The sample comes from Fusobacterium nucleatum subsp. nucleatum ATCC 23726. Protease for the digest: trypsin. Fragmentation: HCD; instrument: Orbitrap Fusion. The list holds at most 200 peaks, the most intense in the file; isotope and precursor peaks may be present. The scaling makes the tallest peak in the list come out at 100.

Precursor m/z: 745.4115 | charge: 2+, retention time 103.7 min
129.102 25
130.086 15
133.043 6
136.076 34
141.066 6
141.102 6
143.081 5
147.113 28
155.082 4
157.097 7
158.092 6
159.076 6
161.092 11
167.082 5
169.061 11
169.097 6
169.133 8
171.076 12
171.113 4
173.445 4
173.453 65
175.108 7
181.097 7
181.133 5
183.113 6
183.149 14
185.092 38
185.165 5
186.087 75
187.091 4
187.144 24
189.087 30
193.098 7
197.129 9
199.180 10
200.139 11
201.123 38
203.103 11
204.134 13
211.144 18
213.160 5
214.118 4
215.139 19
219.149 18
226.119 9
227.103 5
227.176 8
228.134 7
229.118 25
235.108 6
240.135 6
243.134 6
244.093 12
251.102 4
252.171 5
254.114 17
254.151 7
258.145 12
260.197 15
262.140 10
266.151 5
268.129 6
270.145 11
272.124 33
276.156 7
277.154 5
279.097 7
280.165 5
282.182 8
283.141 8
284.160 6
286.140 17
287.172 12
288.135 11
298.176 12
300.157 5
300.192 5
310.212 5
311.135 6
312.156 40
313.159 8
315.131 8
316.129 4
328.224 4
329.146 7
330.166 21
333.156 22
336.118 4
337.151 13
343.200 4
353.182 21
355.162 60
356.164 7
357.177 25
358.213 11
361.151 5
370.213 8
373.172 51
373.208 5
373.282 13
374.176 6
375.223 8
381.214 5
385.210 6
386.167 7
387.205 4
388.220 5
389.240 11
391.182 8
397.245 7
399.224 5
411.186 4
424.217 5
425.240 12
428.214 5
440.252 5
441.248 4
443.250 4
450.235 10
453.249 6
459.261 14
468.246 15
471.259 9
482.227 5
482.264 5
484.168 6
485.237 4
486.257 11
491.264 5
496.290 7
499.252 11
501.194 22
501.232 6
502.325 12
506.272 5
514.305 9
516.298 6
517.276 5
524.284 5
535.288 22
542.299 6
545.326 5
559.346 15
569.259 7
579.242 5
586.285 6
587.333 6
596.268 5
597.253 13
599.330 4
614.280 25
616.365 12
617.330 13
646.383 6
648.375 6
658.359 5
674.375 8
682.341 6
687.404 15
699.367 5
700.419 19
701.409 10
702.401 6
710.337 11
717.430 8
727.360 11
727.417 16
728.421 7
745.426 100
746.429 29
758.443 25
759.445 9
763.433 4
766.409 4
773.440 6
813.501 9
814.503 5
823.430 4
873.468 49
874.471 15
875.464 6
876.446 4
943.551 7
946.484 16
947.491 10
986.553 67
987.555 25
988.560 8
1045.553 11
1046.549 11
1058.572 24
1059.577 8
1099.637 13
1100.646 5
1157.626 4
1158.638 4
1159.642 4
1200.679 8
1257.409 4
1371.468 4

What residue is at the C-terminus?
The residue is lysine (K).

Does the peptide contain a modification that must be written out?
No reportable modification.

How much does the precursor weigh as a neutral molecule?
The m/z less the proton mass (1.00728), all multiplied by 2, is 1488.808 Da.

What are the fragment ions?
147.113 y1 +K, 260.197 y2 +I, 373.282 y3 +L, 502.325 y4 +E, 616.365 y5 +N, 687.404 y6 +A, 758.443 y7 +A, 873.468 y8 +D, 986.553 y9 +L, 1099.637 y10 +I, 1200.679 y11 +T, 189.087 b2 +ST, 391.182 b4 +TT, 129.102 y1-H2O, 130.086 y1-NH3, 171.076 b2-H2O, 272.124 b3-H2O, 373.172 b4-H2O, 486.257 b5-H2O, 161.092 a2, 262.140 a3, 300.157 LDA internal, 310.212 TIL-H2O internal, 315.131 ANE internal, 328.224 TIL internal, 357.177 NEL internal, 386.167 AANE internal, 428.214 ANEL internal, 443.250 TILD internal, 374.176 b4-H2O isotope, 759.445 y7 isotope, 874.471 y8 isotope, 987.555 y9 isotope, 988.560 y9 2nd isotope, 1100.646 y10 isotope

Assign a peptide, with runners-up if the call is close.
#1 STTTILDAANELIK (firm)

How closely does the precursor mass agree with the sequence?
Taking 745.4090 as the calculated m/z, the error equals +3.3 ppm.

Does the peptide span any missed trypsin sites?
Zero missed sites.